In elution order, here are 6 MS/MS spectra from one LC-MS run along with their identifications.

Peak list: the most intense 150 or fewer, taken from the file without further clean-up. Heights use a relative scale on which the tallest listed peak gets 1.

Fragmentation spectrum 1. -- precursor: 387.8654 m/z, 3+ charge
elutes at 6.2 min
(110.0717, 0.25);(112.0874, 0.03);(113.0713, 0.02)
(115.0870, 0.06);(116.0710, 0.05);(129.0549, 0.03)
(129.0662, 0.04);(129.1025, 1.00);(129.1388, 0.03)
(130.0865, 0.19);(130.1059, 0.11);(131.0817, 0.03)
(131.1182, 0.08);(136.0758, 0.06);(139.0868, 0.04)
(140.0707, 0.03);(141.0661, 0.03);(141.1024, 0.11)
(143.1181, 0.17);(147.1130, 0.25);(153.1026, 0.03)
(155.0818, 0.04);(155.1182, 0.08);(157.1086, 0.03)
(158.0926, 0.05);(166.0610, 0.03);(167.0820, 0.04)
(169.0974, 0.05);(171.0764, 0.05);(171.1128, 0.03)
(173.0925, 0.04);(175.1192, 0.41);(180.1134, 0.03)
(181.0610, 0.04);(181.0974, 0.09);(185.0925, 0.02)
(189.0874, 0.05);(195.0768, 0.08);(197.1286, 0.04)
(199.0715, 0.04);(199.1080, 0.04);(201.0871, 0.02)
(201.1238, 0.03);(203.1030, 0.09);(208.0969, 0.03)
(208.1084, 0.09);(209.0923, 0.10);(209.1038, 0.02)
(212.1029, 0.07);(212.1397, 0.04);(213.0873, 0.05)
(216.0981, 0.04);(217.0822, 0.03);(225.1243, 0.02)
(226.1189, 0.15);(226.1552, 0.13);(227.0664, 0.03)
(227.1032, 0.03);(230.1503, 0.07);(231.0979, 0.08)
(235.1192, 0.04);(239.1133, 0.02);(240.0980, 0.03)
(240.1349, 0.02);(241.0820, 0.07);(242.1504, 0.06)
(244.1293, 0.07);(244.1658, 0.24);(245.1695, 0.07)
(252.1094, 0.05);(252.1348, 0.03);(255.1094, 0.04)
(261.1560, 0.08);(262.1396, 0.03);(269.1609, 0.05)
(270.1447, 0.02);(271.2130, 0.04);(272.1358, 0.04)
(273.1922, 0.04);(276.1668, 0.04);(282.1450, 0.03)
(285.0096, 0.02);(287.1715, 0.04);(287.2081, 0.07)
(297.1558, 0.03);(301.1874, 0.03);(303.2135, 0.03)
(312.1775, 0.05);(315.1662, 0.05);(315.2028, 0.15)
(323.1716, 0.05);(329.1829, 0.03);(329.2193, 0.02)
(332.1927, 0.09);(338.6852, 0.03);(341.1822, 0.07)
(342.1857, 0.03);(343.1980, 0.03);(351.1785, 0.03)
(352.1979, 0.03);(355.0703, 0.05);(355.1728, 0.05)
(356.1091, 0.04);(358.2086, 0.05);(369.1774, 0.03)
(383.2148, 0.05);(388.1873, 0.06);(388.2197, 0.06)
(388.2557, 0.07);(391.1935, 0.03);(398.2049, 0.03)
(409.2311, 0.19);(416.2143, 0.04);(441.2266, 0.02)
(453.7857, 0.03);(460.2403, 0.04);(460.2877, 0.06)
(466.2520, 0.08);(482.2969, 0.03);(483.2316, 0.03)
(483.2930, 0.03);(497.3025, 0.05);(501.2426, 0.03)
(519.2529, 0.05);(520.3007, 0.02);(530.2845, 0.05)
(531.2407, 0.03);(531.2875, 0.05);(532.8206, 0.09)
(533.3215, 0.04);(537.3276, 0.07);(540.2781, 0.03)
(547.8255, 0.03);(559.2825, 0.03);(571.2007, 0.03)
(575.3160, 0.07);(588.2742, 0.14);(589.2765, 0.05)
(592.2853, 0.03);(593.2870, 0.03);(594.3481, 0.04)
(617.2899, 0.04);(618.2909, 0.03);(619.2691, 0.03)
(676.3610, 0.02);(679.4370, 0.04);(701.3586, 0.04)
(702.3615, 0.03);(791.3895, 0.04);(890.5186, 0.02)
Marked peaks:
y(1)-H2O 129.1025
y(1)-NH3 130.0865
y(1)-H2O 13C 130.1059
y(2)++ 131.0817
y(1) 147.1130
b(2)-NH3 225.1243
b(2) 242.1504
y(2)-NH3 244.1293
y(2) 261.1560
y(3)-NH3 315.1662
y(3) 332.1927
y(6)++ 338.6852
a(3) 343.1980
y(4) 460.2877
y(5) 575.3160
y(6) 676.3610
y(7) 791.3895
Top hit: LQEDTDKANK - fairly high
Calculated mass: 1160.5673 Da
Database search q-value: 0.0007
Protein's organism: Mus musculus

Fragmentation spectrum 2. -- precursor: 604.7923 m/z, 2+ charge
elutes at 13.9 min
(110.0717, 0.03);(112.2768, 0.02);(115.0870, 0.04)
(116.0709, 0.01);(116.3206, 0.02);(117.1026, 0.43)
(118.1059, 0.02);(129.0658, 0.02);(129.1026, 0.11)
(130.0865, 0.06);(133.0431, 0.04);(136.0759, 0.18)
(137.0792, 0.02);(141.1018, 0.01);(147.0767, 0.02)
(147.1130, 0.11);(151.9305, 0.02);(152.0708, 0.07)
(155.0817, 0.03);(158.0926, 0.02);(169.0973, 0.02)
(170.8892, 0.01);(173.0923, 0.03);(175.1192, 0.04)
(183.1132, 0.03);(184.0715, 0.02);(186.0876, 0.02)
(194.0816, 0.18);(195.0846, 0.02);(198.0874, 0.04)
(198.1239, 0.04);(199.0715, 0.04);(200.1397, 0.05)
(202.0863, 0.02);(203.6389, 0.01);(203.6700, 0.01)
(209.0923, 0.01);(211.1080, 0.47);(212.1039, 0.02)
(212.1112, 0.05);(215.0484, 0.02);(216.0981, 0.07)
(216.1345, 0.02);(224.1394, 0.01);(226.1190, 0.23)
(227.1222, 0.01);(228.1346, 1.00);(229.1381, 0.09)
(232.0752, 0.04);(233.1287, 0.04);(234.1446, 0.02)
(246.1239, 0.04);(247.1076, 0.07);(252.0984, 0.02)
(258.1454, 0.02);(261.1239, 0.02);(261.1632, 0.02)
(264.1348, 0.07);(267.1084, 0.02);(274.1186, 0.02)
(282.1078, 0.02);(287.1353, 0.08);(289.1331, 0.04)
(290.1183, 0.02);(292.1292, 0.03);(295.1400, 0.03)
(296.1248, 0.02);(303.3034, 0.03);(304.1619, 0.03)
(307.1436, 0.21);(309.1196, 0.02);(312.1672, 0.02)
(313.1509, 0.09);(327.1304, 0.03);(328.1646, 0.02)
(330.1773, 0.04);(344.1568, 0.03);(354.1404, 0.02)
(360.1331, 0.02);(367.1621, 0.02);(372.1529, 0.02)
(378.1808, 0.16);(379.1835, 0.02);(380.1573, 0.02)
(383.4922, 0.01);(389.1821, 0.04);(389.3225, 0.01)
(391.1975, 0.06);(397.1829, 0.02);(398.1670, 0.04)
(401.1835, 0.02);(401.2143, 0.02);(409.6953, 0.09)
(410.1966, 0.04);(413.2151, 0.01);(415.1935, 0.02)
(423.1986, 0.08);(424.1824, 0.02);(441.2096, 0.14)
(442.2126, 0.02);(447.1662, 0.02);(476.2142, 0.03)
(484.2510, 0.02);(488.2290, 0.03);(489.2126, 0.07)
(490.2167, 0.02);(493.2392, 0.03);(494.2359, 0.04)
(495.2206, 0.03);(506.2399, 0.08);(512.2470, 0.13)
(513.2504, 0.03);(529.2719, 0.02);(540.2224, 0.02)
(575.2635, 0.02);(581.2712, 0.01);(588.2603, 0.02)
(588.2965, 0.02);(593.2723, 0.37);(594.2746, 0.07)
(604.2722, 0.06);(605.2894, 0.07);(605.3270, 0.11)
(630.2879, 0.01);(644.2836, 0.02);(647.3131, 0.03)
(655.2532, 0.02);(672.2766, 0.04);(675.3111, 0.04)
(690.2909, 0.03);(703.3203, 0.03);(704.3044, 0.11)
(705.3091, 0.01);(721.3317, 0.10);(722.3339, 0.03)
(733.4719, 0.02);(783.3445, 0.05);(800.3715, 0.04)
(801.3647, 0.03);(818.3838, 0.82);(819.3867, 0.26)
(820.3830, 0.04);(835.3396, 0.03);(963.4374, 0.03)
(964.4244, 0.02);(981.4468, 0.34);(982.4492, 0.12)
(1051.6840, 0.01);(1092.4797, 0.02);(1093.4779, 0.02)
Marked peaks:
y(1)-H2O 129.1026
y(1)-NH3 130.0865
Imm-C(cam) 133.0431
Imm-Y 136.0759
Imm-Y 13C 137.0792
y(1) 147.1130
QS-H2O internal 198.0874
PQ-CO internal 198.1239
a(2) 200.1397
b(2)-NH3 211.1080
b(2)-NH3 13C 212.1112
QS internal 216.0981
PQ internal 226.1190
PQ internal 13C 227.1222
b(2) 228.1346
b(2) 13C 229.1381
AC(+57.02) internal 232.0752
YP-CO internal 233.1287
YP internal 261.1239
QY-CO internal 264.1348
SQA internal 287.1353
y(2)-H2O 289.1331
y(2)-NH3 290.1183
QY internal 292.1292
PQS-H2O internal 295.1400
y(2) 307.1436
PQS internal 313.1509
QSQ internal 344.1568
QAC(+57.02) internal 360.1331
y(3) 378.1808
y(3) 13C 379.1835
QYP internal 389.1821
b(3) 391.1975
y(7)-NH3++ 401.1835
y(7)++ 409.6953
y(7)++ 13C 410.1966
QSQA internal 415.1935
PQSQ internal 441.2096
PQSQ internal 13C 442.2126
SQAC(+57.02) internal 447.1662
YPQS internal 476.2142
y(4)-H2O 488.2290
y(4)-NH3 489.2126
y(4)-NH3 13C 490.2167
y(4) 506.2399
PQSQA internal 512.2470
PQSQA internal 13C 513.2504
y(5)-H2O 575.2635
y(5) 593.2723
y(5) 13C 594.2746
PQSQAC(+57.02) internal 672.2766
y(6)-H2O 703.3203
y(6)-NH3 704.3044
y(6)-NH3 13C 705.3091
y(6) 721.3317
y(6) 13C 722.3339
y(7)-H2O 800.3715
y(7)-NH3 801.3647
y(7) 818.3838
y(7) 13C 819.3867
y(7) 13C2 820.3830
y(8)-H2O 963.4374
y(8)-NH3 964.4244
y(8) 981.4468
y(8) 13C 982.4492
y(9)-NH3 1092.4797
y(9)-NH3 13C 1093.4779
Top hit: VQYPQSQAC(+57.02)K - high
Calculated mass: 1207.5656 Da
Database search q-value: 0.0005
Protein's organism: Mus musculus

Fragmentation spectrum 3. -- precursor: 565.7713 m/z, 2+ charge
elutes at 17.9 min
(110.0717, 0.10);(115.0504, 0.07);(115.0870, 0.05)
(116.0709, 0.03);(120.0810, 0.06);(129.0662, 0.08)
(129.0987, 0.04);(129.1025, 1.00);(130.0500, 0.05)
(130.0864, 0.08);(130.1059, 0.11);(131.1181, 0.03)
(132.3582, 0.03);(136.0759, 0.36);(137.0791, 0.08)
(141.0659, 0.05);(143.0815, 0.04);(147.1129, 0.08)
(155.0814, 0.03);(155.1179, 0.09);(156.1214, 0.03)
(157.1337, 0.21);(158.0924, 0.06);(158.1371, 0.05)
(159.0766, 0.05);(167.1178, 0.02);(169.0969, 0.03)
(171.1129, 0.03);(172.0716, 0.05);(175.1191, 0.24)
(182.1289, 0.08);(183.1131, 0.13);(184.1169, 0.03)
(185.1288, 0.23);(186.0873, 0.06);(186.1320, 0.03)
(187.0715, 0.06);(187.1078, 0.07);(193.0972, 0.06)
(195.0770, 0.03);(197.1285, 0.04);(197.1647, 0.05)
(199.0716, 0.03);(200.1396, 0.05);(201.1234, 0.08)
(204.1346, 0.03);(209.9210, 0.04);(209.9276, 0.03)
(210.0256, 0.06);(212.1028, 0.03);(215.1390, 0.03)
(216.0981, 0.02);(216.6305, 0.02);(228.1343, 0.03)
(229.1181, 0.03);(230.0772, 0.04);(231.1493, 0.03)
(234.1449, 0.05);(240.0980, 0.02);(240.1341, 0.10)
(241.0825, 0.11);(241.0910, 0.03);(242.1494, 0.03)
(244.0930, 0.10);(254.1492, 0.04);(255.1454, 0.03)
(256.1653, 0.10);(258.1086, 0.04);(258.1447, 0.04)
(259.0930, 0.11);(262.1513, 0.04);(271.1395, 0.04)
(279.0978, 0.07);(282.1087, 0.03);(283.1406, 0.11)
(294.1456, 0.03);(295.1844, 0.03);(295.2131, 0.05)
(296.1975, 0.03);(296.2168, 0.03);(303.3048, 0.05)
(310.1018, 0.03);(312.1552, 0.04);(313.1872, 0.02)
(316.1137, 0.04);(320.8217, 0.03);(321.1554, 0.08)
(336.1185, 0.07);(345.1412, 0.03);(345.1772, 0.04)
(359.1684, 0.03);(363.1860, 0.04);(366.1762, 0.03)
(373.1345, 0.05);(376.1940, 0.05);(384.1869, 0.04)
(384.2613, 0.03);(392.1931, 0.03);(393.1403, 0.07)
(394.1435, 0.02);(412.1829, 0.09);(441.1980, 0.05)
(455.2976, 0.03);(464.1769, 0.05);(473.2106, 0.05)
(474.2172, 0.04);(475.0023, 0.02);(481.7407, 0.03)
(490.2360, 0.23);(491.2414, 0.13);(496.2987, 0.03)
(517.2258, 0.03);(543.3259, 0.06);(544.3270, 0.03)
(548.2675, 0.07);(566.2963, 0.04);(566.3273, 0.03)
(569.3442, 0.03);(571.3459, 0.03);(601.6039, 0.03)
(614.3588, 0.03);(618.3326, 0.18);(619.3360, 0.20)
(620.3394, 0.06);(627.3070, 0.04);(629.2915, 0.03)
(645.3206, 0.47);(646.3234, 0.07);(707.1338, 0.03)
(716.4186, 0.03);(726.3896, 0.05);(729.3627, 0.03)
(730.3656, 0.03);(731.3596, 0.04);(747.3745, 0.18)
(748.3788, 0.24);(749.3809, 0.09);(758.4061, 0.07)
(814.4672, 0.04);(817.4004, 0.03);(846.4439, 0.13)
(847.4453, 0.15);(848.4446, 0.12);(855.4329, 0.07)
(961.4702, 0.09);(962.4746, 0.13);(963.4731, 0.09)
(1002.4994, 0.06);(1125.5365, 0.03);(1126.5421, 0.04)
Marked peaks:
b(2) 115.0504
y(1)-H2O 129.1025
y(1)-NH3 130.0864
y(1)-H2O 13C 130.1059
y(1) 147.1129
a(3) 216.0981
y(2) 234.1449
b(3) 244.0930
a(4) 345.1412
y(3)-H2O 345.1772
y(3) 363.1860
b(4) 373.1345
y(5) 548.2675
y(6)-H2O 627.3070
y(6) 645.3206
y(6) 13C 646.3234
y(7) 758.4061
Top hit: GGEELPGQESK - fairly high
Calculated mass: 1129.5251 Da
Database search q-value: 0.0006
Protein's organism: Mus musculus

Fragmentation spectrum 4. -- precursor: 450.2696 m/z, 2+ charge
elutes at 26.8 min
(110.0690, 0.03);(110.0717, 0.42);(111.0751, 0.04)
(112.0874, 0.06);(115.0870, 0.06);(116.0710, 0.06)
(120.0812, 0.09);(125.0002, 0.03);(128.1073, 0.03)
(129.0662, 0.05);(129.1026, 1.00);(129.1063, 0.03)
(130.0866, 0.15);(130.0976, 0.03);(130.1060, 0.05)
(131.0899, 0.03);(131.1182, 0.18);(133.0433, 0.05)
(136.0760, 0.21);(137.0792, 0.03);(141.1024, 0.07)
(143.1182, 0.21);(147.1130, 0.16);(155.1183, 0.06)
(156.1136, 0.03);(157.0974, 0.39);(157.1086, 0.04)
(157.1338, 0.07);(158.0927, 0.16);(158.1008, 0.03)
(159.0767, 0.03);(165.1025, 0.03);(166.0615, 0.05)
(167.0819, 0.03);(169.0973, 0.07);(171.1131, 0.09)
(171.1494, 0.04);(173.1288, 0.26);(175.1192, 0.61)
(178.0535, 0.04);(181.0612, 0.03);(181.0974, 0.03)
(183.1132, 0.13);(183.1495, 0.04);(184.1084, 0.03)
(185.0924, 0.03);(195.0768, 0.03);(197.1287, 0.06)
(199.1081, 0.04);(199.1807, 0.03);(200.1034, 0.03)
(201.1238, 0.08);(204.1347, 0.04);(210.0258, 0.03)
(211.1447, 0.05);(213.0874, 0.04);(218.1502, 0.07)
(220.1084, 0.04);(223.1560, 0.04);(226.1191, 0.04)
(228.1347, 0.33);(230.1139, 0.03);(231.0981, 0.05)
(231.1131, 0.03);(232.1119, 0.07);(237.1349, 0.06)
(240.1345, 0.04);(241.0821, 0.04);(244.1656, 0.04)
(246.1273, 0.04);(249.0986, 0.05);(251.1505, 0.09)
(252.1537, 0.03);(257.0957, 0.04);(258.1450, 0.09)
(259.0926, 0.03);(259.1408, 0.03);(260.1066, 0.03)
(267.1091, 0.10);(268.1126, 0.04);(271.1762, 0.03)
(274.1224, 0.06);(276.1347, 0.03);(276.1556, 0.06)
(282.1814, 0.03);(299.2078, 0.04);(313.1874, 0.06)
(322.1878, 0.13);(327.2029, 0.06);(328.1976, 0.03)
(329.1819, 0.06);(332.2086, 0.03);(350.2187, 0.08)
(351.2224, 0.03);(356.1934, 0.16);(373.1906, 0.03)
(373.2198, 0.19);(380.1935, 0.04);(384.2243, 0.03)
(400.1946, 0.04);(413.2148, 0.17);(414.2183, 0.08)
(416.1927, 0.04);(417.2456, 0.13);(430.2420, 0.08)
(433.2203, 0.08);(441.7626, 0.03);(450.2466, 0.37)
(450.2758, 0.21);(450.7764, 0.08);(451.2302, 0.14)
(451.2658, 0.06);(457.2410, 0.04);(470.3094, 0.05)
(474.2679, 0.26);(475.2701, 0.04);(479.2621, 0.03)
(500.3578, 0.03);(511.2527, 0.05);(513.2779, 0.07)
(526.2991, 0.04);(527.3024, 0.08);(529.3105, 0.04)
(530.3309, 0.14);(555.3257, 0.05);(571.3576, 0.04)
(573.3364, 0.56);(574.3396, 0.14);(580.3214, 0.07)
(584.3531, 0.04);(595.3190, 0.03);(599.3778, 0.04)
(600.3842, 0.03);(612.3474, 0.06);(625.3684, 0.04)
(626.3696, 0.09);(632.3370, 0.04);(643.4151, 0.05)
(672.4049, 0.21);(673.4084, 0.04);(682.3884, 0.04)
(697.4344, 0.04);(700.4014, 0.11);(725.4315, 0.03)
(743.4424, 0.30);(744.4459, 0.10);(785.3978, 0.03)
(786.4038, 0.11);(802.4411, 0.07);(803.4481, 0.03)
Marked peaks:
Imm-R-NH3 112.0874
a(2) 129.1026
VA-CO internal 143.1182
b(2) 157.0974
y(1)-H2O 157.1086
y(1)-NH3 158.0927
VA internal 171.1131
VT-CO internal 173.1288
y(1) 175.1192
TP-H2O internal 181.0974
VT-H2O internal 183.1132
TP internal 199.1081
VT internal 201.1238
b(3) 228.1347
y(2)-NH3 259.1408
a(4) 299.2078
b(4) 327.2029
y(3)-NH3 356.1934
y(3) 373.2198
y(4)-NH3 457.2410
y(4) 474.2679
y(4) 13C 475.2701
y(5)-H2O 555.3257
y(5) 573.3364
y(5) 13C 574.3396
y(6) 672.4049
y(6) 13C 673.4084
y(7) 743.4424
y(7) 13C 744.4459
Top hit: GVAVVTPTR - high
Calculated mass: 898.5236 Da
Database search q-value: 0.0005
Protein's organism: Mus musculus
Looks chimeric with: LC(+57.02)VLHEK (2+, m/z 449.75): y(1) 147.1130, b(2) 274.1224, y(2) 276.1556, b(3) 373.1906, y(3) 413.2148, y(4) 526.2991, y(5) 625.3684, y(6) 785.3978

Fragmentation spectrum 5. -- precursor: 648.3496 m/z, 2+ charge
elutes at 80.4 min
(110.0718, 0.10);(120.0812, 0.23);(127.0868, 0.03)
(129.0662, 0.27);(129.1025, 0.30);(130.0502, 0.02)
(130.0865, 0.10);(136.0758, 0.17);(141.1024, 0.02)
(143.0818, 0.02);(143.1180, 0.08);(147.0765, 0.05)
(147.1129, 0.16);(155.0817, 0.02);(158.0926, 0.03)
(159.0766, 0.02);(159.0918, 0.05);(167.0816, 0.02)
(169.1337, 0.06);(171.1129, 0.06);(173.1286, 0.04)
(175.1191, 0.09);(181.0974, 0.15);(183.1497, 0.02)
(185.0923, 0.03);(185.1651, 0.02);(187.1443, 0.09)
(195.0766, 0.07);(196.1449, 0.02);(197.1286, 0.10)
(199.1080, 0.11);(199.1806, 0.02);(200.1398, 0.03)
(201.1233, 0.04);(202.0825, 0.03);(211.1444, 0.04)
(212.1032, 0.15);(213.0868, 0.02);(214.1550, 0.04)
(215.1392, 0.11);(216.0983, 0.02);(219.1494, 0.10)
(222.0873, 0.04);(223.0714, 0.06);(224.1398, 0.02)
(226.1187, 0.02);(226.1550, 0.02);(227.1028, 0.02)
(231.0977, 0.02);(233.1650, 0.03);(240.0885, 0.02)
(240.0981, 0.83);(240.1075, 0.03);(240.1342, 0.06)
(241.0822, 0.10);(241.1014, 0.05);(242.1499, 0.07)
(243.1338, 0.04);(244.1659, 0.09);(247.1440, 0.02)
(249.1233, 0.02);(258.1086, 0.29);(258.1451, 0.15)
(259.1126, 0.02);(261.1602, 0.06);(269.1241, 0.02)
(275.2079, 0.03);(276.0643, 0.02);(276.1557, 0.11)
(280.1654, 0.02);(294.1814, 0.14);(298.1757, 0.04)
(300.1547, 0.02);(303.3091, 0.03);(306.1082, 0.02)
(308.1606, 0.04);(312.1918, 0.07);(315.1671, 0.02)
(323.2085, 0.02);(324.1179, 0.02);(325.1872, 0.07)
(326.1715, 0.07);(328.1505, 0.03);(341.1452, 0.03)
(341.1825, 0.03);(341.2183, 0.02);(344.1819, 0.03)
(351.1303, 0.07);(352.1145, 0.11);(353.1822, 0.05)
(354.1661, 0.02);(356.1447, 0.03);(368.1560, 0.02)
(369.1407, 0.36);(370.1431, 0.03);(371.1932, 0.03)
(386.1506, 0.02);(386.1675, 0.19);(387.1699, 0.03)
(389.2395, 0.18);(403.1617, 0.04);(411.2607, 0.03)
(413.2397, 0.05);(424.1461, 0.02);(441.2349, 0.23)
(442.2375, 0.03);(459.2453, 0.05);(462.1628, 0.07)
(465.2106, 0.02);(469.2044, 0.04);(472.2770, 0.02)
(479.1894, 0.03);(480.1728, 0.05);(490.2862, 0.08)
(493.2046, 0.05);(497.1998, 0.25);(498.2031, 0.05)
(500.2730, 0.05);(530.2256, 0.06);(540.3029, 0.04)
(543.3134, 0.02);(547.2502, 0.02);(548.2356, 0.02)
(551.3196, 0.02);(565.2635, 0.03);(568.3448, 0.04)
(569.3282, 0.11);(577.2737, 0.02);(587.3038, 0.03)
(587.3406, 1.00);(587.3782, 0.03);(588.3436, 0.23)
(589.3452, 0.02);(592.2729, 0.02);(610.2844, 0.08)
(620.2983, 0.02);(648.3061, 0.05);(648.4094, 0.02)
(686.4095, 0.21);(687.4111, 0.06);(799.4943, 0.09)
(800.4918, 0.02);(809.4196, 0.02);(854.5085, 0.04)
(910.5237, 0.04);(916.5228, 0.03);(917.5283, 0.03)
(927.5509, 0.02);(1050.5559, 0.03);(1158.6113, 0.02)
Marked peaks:
y(1)-H2O 129.1025
y(1)-NH3 130.0865
y(1) 147.1129
VP-CO internal 169.1337
PT-CO internal 171.1129
PT-H2O internal 181.0974
TL-CO internal 187.1443
VP internal 197.1286
PT internal 199.1080
a(2) 212.1032
QL-CO internal 214.1550
TL internal 215.1392
b(2)-H2O 222.0873
b(2)-NH3 223.0714
b(2) 240.0981
QL internal 242.1499
LE internal 243.1338
QE internal 258.1086
y(2)-H2O 258.1451
QE internal 13C 259.1126
y(2) 276.1557
VPT-H2O internal 280.1654
PTL-H2O internal 294.1814
VPT internal 298.1757
PTL internal 312.1918
TLE-H2O internal 326.1715
a(3) 341.1452
QLV internal 341.2183
TLE internal 344.1819
b(3)-H2O 351.1303
b(3)-NH3 352.1145
EQL-H2O internal 353.1822
QEQ-H2O internal 368.1560
b(3) 369.1407
b(3) 13C 370.1431
EQL internal 371.1932
QEQ internal 386.1675
QEQ internal 13C 387.1699
y(3) 389.2395
LVPT internal 411.2607
PTLE internal 441.2349
PTLE internal 13C 442.2375
a(4) 469.2044
y(4)-H2O 472.2770
b(4)-H2O 479.1894
b(4)-NH3 480.1728
y(4) 490.2862
b(4) 497.1998
b(4) 13C 498.2031
y(5)-H2O 569.3282
y(5) 587.3406
y(5) 13C 588.3436
y(5) 13C2 589.3452
b(5)-H2O 592.2729
b(5) 610.2844
y(6) 686.4095
y(6) 13C 687.4111
y(7) 799.4943
y(7) 13C 800.4918
y(8)-NH3 910.5237
y(8) 927.5509
Top hit: (-17.03)-QQEQLVPTLEK - high
Calculated mass: 1294.6769 Da
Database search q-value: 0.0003
Protein's organism: Mus musculus

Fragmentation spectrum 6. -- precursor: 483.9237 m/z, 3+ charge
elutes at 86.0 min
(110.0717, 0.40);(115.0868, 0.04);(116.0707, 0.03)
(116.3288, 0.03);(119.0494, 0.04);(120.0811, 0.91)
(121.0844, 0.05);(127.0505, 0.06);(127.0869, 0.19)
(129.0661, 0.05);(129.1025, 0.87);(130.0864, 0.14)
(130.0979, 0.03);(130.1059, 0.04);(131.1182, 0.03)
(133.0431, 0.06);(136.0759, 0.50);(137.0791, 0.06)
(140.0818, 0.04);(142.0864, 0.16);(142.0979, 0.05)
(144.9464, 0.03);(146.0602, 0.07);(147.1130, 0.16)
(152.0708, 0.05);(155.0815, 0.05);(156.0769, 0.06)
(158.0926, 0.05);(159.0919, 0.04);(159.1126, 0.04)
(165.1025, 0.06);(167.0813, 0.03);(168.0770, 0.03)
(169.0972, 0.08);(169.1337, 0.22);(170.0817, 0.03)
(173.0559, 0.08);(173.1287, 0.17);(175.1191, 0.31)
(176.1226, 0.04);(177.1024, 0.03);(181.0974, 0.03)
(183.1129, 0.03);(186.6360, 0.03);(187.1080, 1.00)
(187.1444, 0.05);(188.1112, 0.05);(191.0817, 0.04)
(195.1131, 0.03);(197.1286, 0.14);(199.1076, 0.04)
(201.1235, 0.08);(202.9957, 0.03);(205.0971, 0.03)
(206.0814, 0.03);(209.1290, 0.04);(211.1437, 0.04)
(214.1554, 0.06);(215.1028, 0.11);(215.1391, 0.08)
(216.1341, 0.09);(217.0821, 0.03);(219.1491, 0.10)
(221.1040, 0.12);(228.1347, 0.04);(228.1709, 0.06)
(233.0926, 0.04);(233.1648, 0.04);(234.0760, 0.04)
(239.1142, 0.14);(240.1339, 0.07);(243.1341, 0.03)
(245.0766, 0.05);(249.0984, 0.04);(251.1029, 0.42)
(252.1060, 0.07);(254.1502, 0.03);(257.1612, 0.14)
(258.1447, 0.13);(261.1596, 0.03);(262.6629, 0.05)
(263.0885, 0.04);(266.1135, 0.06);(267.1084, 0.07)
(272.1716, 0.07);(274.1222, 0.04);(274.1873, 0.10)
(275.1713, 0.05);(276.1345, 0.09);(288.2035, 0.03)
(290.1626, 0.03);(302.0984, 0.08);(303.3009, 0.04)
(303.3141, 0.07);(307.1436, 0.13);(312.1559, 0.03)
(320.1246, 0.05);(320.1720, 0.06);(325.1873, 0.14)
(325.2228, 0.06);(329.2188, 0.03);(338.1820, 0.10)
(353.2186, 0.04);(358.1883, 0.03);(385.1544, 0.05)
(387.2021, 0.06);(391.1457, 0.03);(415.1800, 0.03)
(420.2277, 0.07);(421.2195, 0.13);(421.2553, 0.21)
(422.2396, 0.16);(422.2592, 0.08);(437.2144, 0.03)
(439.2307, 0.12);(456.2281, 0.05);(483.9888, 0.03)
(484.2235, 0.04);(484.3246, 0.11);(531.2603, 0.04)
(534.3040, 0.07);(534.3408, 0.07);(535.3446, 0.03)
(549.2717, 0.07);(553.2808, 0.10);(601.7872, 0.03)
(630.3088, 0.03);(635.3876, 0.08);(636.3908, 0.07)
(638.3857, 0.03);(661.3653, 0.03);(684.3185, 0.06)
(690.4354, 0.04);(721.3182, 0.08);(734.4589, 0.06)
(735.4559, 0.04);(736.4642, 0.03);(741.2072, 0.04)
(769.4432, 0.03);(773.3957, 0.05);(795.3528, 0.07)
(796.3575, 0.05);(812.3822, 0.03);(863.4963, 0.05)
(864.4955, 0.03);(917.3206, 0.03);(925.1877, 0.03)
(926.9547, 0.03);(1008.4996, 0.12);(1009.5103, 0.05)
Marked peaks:
Imm-F 120.0811
Imm-F 13C 121.0844
y(1)-H2O 129.1025
y(1)-NH3 130.0864
y(1)-H2O 13C 130.1059
y(1) 147.1130
a(2) 187.1080
a(2) 13C 188.1112
b(2) 215.1028
y(2)-H2O 257.1612
y(2)-NH3 258.1447
b(5)-H2O++ 261.1596
y(2) 275.1713
PVQ internal 325.1873
VKP internal 325.2228
QMM internal 391.1457
y(3) 422.2396
y(7)++ 456.2281
y(4) 553.2808
b(6) 638.3857
y(5) 684.3185
y(6)-NH3 795.3528
y(6)-NH3 13C 796.3575
y(6) 812.3822
y(8) 1008.4996
y(8) 13C 1009.5103
Top hit: DVVKPVQMMFQK - fairly high
Calculated mass: 1448.7520 Da
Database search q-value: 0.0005
Protein's organism: Mus musculus
Looks chimeric with: DYQGPLKEHEVTIFVR (4+, m/z 483.51): y(1) 175.1191, y(2) 274.1873, y(3) 421.2553, y(4) 534.3408, y(5) 635.3876, y(6) 734.4589, y(7) 863.4963

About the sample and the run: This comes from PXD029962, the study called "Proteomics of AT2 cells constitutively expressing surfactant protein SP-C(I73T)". The sample was prepared from Mus musculus. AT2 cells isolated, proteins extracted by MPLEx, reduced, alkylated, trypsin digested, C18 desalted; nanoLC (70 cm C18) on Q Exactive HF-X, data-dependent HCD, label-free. Conditions of this sample: strain: C57BL/6J; material: isolated lung alveolar type 2 cells; genotype: Sftpc I73T knock-in (I73T/CreERT). The protease used was trypsin. Ions fragmented via HCD.